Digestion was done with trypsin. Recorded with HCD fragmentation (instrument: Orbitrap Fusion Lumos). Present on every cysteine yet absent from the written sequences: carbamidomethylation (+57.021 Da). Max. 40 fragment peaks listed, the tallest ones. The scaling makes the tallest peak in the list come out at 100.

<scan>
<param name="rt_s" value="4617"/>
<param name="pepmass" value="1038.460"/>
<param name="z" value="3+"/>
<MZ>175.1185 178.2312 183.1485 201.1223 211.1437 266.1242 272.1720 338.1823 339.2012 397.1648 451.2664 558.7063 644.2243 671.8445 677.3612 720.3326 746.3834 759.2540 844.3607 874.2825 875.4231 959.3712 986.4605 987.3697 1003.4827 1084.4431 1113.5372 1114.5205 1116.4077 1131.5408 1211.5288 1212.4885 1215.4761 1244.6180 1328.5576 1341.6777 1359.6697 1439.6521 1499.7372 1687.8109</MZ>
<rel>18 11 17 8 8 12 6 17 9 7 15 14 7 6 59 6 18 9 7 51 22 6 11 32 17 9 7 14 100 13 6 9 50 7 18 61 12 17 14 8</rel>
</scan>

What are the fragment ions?
175.12 -> y1 | 183.15 -> int PL-CO | 201.12 -> int LS | 211.14 -> int PL | 266.12 -> b2 | 338.18 -> y2 | 339.20 -> int PLQ | 397.16 -> b3 | 451.27 -> y3 | 558.71 -> b9++ | 644.22 -> b5 | 677.36 -> y5 | 720.33 -> y11++ | 746.38 -> y6-H3PO4 | 759.25 -> b6 | 844.36 -> y6 | 874.28 -> b7 | 875.42 -> y7-H3PO4 | 959.37 -> a8 | 987.37 -> b8 | 1003.48 -> y8-H3PO4 | 1084.44 -> y8-NH3 | 1116.41 -> b9 | 1131.54 -> y9-H3PO4 | 1212.49 -> y9-NH3 | 1215.48 -> b10 | 1244.62 -> y10-H3PO4 | 1328.56 -> b11 | 1341.68 -> y11-H3PO4 | 1439.65 -> y11 | 1499.74 -> y13-H3PO4 | 1687.81 -> y15-H3PO4

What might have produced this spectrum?
HQMSCDDIEVLSTGTPLQQES(+79.97)PELYR - very high

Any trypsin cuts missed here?
Missed cleavages: none.

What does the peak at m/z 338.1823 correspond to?
The peak at m/z 338.1823 is assigned to y2, which represents the last 2 residues (YR), charge 1+.

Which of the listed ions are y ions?
y1, y2, y3, y5, y6 and y11.

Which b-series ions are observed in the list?
b2, b3, b5, b6, b7, b8, b9, b10 and b11.